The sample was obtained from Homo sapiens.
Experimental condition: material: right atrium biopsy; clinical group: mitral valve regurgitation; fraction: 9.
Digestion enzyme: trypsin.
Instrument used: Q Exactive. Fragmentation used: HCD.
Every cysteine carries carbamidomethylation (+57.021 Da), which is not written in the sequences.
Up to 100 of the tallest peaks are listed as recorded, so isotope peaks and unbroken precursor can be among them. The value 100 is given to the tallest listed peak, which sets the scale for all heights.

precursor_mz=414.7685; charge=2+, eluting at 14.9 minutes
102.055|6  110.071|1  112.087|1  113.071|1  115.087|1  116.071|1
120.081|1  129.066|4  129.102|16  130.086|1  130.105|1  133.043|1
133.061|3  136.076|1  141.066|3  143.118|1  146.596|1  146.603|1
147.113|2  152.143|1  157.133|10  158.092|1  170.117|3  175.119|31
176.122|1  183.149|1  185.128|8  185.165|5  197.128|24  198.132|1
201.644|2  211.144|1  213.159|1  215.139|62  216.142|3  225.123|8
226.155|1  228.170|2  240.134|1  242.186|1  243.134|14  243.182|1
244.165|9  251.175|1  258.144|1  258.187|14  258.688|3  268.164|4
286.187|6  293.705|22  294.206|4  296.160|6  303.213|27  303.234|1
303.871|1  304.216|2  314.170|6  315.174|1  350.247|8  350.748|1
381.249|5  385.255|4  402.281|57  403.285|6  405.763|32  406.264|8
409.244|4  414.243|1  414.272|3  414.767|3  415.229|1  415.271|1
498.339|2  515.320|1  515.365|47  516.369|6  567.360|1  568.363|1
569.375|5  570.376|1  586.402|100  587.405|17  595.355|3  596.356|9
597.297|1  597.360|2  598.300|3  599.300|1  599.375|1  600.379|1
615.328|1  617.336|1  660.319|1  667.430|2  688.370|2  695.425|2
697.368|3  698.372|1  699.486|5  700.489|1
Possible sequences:
- ELALVKR (prob. 99%)
Mods: none
Molecular formula: C37H69N11O10
Intensity explained: 80%
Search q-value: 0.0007
Protein: Cation-dependent mannose-6-phosphate receptor (M6PR, P20645)
Position in protein: 45-51
Residues the ladder does not order: none
Fragment assignments:
586.40 y5
215.14 a2
402.28 y3
515.37 y4
405.76 precursor-H2O++
175.12 y1
303.21 y2
293.71 y5++
587.41 y5 isotope
258.19 y4++
243.13 b2
157.13 int(LA-CO)
406.26 precursor-H2O++ isotope
185.13 int(LA)
225.12 b2-H2O
350.25 y6++
102.06 a1
296.16 b3-H2O
403.29 y3 isotope
516.37 y4 isotope
286.19 y2-NH3
314.17 b3
699.49 y6
569.38 y5-NH3
185.17 int(LV-CO)
294.21 y5++ isotope
385.26 y3-NH3
409.24 b4-H2O
216.14 a2 isotope
414.77 precursor++
258.69 y4++ isotope
498.34 y4-NH3
228.17 int(VK)
304.22 y2 isotope
112.09 immonium R-NH3
158.09 y1-NH3
350.75 y6++ isotope
415.27 precursor++ isotope
213.16 int(LV)
176.12 y1 isotope
700.49 y6 isotope
570.38 y5-NH3 isotope
315.17 b3 isotope